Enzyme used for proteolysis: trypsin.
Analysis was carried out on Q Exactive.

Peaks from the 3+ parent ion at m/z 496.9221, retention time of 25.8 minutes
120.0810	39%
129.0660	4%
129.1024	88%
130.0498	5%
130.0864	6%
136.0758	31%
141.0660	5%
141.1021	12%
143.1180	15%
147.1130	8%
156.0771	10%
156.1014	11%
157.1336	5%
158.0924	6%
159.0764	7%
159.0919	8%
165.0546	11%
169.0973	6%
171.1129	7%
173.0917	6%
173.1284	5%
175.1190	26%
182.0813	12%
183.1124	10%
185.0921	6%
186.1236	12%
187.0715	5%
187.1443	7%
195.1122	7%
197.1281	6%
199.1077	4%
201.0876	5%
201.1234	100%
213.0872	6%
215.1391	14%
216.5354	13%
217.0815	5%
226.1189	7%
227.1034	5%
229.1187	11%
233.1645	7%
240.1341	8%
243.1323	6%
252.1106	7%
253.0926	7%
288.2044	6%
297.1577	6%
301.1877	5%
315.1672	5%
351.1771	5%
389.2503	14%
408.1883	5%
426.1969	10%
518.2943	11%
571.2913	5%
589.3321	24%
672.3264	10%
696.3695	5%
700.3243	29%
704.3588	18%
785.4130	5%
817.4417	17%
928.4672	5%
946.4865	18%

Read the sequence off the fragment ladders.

The 3+ precursor at m/z 496.9221 corresponds to a neutral mass of 1487.744 Da.

y ladder as read from the C-terminus, with water plus a proton (19.018) as the base:
y1 175.1190: +156.1012 = R
y2 288.2044: +113.0854 = L/I
y3 389.2503: +101.0459 = T
y4 518.2943: +129.0440 = E
y5 589.3321: +71.0378 = A
y6 704.3588: +115.0267 = D
y7 817.4417: +113.0829 = L/I
y8 946.4865: +129.0448 = E
Gap between the last y ion and the whole peptide (MH+): 542.27 = a stretch that the mass alone does not identify

b series, reading in from the N-terminus, initial value a proton (1.007):
b2 229.1187: +228.1114 = a gap (could be D + L/I, or E + V, or M + P, in either order)
b? 672.3264: +443.2077 = a stretch that the mass alone does not identify
b? 785.4130: +113.0866 = L/I

Given the precursor mass, the b ion at 229.1187 and the y ion at 946.4865 break bonds that are 314.15 apart: a gap (could be Q + W, in either order)

Result: [228.1114 Da][314.15 Da]ELDAETLR, incomplete where a mass is shown. Mass does not tell L from I, so L stands for either.

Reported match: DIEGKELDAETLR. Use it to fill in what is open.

DI weighs 228.111, for the gap of 228.1114.
EGK weighs 314.159, for the gap of 314.15.
Its calculated mass is 1487.747 Da, and the precursor gives 1487.744.

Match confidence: 99%
Annotated peaks: 158.0924: y1-NH3 | 175.1190: y1 | 186.1236: y3-H2O++ | 201.1234: a2 | 229.1187: b2 | 288.2044: y2 | 297.1577: int(EGK-H2O) | 315.1672: int(EGK) | 389.2503: y3 | 518.2943: y4 | 589.3321: y5 | 672.3264: b6 | 704.3588: y6 | 785.4130: b7 | 817.4417: y7 | 928.4672: y8-H2O | 946.4865: y8